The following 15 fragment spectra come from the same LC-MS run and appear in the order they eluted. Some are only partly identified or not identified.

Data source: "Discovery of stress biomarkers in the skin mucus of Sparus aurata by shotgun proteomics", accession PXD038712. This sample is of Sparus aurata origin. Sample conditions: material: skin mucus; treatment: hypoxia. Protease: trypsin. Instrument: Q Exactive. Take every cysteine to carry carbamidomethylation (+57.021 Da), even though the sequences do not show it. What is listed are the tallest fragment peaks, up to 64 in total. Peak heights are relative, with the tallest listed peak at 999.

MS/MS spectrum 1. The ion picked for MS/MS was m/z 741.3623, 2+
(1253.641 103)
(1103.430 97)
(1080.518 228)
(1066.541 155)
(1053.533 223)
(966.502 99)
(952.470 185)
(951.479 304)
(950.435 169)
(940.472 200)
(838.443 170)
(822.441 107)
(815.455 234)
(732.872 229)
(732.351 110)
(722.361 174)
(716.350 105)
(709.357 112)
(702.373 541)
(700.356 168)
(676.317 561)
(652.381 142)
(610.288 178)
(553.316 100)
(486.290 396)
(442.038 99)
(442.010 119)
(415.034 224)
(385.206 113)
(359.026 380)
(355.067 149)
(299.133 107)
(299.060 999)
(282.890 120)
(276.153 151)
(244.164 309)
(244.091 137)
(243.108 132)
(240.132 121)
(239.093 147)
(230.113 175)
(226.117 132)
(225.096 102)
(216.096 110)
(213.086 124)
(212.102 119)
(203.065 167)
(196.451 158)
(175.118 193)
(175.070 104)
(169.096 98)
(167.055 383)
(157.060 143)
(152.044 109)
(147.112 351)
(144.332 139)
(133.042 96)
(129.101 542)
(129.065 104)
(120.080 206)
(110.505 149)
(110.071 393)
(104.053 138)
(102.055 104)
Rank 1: SADKEELVGTNYR (highly likely, 85%)
Mods: none
Species: Sparus aurata
Residues the ladder does not order: S1-K4, G9-Y12
Assigned peaks:
- 102.055: Imm-E
- 175.118: y1+
- 610.288: y5+
- 709.357: y6+
- 732.351: precursor-H2O++
- 822.441: y7+
- 951.479: y8+
- 1080.518: y9+

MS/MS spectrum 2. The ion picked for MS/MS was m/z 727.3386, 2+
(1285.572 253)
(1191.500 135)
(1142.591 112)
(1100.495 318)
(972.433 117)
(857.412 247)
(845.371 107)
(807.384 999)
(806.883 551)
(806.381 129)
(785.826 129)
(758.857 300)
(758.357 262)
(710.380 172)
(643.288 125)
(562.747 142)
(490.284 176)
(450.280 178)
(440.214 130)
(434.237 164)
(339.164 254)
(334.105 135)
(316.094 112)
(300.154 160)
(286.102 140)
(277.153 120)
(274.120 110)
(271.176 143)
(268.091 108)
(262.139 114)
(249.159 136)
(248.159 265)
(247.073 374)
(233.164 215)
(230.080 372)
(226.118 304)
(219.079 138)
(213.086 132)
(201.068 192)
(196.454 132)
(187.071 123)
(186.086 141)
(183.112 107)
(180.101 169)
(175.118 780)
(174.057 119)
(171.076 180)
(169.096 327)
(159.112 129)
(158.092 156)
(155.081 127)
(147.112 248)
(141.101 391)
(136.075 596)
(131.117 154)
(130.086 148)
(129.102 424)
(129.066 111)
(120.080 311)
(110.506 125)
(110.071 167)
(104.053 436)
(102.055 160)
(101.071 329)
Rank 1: no peptide assigned

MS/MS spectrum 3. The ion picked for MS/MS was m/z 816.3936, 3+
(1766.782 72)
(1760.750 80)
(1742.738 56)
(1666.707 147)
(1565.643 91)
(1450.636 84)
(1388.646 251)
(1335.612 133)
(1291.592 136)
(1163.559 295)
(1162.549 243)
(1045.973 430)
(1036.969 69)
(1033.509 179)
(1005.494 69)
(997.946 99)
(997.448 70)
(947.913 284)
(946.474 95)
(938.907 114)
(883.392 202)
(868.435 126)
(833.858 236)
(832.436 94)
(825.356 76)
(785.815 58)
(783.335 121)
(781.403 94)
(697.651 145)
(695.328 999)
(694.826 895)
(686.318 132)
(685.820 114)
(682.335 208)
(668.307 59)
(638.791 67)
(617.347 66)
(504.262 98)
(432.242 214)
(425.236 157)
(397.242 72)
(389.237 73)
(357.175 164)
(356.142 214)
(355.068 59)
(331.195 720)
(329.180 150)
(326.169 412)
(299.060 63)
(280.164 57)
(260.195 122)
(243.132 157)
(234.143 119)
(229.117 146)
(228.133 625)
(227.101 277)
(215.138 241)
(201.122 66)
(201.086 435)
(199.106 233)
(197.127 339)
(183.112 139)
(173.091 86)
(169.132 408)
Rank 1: no confident match

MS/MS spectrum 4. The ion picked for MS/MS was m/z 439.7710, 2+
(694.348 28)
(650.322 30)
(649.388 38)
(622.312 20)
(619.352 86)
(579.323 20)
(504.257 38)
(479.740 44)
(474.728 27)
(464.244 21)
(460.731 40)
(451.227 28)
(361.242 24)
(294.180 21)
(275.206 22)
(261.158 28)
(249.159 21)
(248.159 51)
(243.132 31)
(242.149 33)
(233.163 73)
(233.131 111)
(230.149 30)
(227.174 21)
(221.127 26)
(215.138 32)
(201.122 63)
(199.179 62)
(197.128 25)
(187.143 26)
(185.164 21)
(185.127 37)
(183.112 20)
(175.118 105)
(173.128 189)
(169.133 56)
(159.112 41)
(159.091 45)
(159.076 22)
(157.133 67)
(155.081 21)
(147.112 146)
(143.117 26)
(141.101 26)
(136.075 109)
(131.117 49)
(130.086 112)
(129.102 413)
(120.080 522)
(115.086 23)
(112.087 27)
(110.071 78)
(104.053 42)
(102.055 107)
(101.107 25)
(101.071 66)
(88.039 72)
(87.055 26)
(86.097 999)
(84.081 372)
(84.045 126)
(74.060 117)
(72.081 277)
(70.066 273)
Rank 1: not identified

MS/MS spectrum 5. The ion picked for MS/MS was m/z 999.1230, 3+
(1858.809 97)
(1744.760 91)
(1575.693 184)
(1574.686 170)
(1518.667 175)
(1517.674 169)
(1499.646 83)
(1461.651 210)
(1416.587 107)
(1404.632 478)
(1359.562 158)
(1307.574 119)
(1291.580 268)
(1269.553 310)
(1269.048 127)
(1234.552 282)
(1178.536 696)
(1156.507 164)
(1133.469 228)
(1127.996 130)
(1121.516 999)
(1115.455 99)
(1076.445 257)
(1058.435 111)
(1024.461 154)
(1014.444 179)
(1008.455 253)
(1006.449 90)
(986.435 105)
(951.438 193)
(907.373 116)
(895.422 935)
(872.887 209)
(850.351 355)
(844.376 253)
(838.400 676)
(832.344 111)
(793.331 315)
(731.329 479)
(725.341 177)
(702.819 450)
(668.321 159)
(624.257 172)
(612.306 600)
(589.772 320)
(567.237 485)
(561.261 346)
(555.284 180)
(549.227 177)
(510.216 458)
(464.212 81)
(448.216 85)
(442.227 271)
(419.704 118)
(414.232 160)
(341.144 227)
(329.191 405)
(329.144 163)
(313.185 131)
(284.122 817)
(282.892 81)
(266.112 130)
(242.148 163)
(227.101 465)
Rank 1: unassigned

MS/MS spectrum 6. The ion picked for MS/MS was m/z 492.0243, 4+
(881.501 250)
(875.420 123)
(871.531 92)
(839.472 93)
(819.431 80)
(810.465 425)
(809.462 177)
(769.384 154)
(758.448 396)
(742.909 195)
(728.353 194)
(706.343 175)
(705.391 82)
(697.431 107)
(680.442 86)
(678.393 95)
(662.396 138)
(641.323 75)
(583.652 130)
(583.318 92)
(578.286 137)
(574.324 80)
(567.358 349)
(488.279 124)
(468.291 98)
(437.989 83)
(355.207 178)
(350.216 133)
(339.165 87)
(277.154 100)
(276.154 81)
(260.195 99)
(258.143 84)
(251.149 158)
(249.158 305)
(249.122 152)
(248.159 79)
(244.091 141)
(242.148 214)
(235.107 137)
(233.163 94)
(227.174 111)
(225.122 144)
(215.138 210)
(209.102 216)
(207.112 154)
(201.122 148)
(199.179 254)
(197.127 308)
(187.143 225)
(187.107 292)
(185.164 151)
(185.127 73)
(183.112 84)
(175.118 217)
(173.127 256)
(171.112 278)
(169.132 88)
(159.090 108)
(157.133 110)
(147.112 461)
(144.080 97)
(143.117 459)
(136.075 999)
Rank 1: IQLDVREDTNTIVLHAK (highly likely, 90%)
Mods: none
Species: Sparus aurata
Residues the ladder does not order: I1-Q2, L3-T11
Assigned peaks:
- 147.112: y1+
- 201.122: y2-NH3+
- 225.122: b2-NH3+
- 242.148: b2+
- 355.207: y3+
- 468.291: y4+
- 567.358: y5+
- 583.318: b15+++
- 583.652: b15+++ isotope
- 680.442: y6+

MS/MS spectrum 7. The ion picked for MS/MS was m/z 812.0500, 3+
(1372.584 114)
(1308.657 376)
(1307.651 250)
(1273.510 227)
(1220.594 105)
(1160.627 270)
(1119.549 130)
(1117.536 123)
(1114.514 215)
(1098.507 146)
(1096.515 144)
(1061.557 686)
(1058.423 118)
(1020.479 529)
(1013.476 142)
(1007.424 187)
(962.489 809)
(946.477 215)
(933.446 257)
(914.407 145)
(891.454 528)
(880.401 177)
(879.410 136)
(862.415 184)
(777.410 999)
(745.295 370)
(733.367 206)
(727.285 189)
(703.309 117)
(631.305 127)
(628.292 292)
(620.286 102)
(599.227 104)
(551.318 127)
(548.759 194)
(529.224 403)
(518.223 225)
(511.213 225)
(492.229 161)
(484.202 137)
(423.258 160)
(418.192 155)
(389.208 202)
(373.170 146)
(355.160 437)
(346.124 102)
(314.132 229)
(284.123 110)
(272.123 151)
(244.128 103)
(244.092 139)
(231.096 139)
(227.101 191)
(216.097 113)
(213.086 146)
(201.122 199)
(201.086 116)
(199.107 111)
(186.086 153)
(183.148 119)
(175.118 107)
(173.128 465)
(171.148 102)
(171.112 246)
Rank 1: AAETEDQPTDSQVVANPEQYIK at M+1 (highly likely, 90%)
Mods: none
Residues the ladder does not order: A1-E3, E5-Q7, P8-D10, S11-Q12, P17-E18, Y20-K22
Assigned peaks:
- 171.112: int. VA
- 186.086: int. AN
- 199.107: int. PT
- 201.086: int. AE
- 213.086: int. ET-H2O
- 216.097: int. SQ
- 227.101: int. PE
- 231.096: int. ET
- 244.092: int. DQ
- 244.128: a3+
- 272.123: b3+
- 314.132: int. PTD
- 346.124: int. TED
- 355.160: b4-H2O+
- 373.170: b4+
- 389.208: y6++
- 423.258: y3+
- 484.202: b5-H2O+
- 518.223: int. PEQY
- 529.224: int. PTDSQ
- 551.318: y4+
- 599.227: b6-H2O+
- 628.292: int. PTDSQV
- 631.305: int. PEQYI
- 727.285: b7-H2O+
- 745.295: b7+
- 777.410: y6+
- 891.454: y7+
- 962.489: y8+
- 1058.423: b10+
- 1061.557: y9+
- 1160.627: y10+
- 1273.510: b12+
- 1372.584: b13+

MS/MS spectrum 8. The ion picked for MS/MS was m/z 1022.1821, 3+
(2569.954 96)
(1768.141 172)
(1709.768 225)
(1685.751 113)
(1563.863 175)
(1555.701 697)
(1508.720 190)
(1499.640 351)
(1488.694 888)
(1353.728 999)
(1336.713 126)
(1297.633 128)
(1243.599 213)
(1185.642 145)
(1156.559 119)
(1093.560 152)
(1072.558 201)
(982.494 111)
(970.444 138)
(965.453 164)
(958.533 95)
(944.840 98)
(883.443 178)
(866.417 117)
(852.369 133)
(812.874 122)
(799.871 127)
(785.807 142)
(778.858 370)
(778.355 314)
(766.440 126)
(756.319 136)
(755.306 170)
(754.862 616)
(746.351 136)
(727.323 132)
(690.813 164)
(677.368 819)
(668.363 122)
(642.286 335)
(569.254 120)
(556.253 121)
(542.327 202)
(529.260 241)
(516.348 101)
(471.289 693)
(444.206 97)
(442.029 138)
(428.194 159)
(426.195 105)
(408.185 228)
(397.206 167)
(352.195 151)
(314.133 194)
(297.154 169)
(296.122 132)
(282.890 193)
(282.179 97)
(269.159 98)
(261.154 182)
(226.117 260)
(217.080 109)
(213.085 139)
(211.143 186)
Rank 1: unassigned
Some peaks fit a peptide that may have been co-isolated: DTPSESKPPASTDGEPIPAIDTNSLAPINK/3 at m/z 1021.51, with b2+ 217.080, y2+ 261.154, b3+ 314.133, y4+ 471.289, y5+ 542.327, y10+ 1072.558, y11+ 1185.642, b15+ 1499.640

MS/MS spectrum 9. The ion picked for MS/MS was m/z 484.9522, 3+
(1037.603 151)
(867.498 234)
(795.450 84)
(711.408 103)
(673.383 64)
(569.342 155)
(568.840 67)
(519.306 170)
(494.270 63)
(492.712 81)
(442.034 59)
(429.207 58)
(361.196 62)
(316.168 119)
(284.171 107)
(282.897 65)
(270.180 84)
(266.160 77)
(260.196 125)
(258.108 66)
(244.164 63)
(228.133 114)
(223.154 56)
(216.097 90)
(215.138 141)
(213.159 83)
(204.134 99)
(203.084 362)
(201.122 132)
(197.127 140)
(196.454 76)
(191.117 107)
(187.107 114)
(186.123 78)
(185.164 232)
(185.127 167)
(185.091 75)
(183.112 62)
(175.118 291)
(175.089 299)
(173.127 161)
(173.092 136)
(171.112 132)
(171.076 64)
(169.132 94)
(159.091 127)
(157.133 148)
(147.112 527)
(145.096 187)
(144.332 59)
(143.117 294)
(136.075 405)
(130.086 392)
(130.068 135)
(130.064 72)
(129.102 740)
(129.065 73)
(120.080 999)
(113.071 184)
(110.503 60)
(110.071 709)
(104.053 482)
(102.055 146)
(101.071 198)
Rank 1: none found

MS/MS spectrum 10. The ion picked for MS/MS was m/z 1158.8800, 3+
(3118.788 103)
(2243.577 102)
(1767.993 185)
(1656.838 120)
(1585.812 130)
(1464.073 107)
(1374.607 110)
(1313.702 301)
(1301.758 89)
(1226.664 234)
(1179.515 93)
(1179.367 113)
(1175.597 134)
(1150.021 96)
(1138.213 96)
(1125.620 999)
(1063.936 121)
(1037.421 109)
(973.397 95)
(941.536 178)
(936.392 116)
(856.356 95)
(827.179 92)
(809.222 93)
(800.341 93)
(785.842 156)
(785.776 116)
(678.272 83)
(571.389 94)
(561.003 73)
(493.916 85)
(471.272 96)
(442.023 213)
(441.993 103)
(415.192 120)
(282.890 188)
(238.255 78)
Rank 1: unknown

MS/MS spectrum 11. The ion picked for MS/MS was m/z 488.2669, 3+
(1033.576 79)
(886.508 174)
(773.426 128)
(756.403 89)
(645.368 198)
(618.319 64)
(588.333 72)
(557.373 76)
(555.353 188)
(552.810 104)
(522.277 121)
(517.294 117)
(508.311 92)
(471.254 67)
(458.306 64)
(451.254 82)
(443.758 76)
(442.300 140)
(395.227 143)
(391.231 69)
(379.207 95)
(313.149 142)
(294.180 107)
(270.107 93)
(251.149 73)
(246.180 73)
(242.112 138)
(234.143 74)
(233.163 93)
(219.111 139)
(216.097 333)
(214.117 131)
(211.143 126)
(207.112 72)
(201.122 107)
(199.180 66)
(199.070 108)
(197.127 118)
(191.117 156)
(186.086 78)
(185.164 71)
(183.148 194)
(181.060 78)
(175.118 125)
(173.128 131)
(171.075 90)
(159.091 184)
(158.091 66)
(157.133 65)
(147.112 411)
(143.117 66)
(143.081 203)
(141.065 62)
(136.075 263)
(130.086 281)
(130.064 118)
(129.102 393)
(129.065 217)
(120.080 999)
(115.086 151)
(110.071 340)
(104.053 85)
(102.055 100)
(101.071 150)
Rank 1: unidentified

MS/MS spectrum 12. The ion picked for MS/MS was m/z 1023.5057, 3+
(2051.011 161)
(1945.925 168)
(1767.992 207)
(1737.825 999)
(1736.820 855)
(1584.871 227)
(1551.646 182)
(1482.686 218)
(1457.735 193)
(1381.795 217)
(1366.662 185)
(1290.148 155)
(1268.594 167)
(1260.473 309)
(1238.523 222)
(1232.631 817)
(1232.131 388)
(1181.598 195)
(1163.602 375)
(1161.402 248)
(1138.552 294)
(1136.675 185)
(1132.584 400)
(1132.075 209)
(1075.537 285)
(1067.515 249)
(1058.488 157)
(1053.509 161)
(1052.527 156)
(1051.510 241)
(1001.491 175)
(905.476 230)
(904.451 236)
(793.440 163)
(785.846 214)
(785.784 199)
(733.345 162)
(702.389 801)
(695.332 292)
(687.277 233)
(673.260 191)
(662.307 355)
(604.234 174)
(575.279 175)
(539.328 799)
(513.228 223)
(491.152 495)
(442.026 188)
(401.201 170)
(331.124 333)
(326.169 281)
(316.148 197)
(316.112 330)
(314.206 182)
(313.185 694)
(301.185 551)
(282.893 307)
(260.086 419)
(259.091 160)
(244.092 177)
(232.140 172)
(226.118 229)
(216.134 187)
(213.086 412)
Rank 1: not identified

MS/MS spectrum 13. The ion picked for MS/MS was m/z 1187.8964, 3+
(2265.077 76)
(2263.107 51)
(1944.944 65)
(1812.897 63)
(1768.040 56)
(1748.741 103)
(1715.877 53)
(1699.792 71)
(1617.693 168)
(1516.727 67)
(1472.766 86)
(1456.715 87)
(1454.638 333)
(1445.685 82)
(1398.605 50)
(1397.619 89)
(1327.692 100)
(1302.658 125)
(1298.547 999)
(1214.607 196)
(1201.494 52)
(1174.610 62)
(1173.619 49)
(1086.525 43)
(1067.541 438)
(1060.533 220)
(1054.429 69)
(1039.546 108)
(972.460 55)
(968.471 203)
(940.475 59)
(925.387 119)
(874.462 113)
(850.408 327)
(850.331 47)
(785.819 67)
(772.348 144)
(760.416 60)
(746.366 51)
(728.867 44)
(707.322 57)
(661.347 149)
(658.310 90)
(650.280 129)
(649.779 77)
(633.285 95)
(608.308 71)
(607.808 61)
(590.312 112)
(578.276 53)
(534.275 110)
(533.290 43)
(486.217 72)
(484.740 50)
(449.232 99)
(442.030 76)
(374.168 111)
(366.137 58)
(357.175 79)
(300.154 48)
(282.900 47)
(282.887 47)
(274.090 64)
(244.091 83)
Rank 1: not identified

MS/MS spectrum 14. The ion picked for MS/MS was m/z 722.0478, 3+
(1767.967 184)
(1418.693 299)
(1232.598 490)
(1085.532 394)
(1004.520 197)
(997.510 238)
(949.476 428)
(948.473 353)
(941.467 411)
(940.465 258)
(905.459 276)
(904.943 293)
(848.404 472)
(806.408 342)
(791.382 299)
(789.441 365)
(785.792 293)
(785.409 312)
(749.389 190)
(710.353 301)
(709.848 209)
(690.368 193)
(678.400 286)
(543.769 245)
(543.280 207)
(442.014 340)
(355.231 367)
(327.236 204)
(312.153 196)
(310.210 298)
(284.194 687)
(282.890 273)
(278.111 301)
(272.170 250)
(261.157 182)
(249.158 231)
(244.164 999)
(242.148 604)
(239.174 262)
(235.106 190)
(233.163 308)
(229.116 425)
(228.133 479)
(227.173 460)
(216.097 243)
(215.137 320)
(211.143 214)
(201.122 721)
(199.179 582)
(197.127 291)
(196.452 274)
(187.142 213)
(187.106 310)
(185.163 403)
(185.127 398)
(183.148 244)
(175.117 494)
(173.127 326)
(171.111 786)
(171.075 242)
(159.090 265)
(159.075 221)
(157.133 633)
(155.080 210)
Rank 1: no reliable match

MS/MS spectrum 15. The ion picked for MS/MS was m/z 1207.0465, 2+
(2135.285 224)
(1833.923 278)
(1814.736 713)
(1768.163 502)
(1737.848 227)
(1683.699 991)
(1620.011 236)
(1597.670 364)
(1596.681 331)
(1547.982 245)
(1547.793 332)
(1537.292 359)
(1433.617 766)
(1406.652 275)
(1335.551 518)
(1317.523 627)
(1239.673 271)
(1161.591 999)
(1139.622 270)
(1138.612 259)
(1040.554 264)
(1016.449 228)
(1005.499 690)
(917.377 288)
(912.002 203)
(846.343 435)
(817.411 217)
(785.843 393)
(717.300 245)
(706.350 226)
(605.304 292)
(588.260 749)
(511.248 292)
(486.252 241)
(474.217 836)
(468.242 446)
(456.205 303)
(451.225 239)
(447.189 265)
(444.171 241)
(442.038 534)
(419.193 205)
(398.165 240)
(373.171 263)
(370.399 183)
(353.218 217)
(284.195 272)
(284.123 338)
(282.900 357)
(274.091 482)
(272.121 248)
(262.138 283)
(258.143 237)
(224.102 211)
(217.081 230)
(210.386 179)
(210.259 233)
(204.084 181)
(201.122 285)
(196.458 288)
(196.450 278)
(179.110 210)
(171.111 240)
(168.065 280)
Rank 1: no confident match